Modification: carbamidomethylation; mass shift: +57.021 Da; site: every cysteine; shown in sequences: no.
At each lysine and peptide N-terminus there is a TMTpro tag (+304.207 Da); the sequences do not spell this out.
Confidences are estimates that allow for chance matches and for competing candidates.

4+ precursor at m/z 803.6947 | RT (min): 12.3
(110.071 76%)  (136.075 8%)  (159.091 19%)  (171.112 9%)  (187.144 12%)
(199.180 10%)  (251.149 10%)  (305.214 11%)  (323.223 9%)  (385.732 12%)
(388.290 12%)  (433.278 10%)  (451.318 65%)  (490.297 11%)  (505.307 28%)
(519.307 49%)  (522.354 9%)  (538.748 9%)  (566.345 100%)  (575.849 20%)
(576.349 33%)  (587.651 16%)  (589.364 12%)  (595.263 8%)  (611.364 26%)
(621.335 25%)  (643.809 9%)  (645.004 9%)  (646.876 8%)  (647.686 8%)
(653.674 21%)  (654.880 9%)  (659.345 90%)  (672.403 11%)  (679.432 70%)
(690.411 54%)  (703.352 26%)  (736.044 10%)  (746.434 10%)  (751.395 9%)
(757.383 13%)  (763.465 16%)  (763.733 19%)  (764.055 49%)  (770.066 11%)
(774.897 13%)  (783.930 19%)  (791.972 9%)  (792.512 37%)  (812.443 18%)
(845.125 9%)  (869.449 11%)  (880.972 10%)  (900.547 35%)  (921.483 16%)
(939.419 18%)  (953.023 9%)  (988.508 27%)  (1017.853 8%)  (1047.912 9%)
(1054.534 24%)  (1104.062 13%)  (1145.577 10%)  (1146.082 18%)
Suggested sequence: QGVTPLHLASQEGHTDMVTLLLDK (99%)
Molecular formula: C129[13C]14H237N33[15N]4O43S | Mass error: -2.2 ppm | Share of listed intensity explained: 56% | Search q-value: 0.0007 | Protein: Ankyrin-2 (ANK2, Q01484) | Taxon: Homo sapiens | Measured neutral mass: 3210.750 Da | Order taken from the database: P5-L6, Q11-D16, M17-V18, T19-L20
Peak assignments:
110.071 imm(H)
251.149 internal LH
305.214 intact tag
433.278 b1
451.318 y1
490.297 b2
519.307 b7++
566.345 y2
575.849 b8++
589.364 b3
611.364 b9++
654.880 b10++
659.345 b16+++
672.403 b4-H2O
679.432 y3
690.411 b4
736.044 b18+++
792.512 y4
845.125 b21+++
900.547 b6
988.508 b16++
1145.577 b19-NH3++
1146.082 b19-NH3++ isotope

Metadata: This sample is of Homo sapiens origin. Experimental condition: run type: fraction series; material: spinal cord tissue; extract: high-pH reversed-phase peptide fraction; fraction: 06. The digest was prepared with trypsin. Instrument: Orbitrap Astral (fragmentation by HCD).